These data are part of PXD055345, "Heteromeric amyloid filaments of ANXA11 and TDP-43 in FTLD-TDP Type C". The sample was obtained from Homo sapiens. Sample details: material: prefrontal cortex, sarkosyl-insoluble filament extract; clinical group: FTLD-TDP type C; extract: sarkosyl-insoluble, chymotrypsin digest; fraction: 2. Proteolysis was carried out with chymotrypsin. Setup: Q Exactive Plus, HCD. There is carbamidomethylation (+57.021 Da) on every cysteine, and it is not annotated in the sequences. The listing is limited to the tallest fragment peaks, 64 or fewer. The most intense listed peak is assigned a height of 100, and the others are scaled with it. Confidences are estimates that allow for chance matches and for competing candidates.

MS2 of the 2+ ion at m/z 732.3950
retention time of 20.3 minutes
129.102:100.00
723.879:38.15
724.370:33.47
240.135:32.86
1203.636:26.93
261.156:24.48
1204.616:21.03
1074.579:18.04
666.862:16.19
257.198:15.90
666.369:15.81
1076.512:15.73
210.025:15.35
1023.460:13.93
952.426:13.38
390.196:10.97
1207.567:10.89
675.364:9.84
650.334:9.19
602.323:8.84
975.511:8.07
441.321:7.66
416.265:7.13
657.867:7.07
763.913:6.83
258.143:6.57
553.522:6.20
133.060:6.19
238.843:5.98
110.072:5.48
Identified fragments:
y1 133.06
y2 261.16
y3 390.20
y9 952.43
y10 1023.46
b2 257.20
b4 441.32
b10 975.51
b11 1074.58
b12 1203.64
b12 2+ 602.32
b13 2+ 666.37
b13-NH3 2+ 657.87
prec-NH3 2+ 723.88
EK-H2O internal 240.14
EK internal 258.14
Hits:
  KKALAAGGYDVEKN, probability 0.99
Molecular formula: C64H106N18O21
Error: -1.7 ppm
Intensity explained: 49%
Bonds covered: 7 of 13
Cleavage: one end was not made by the enzyme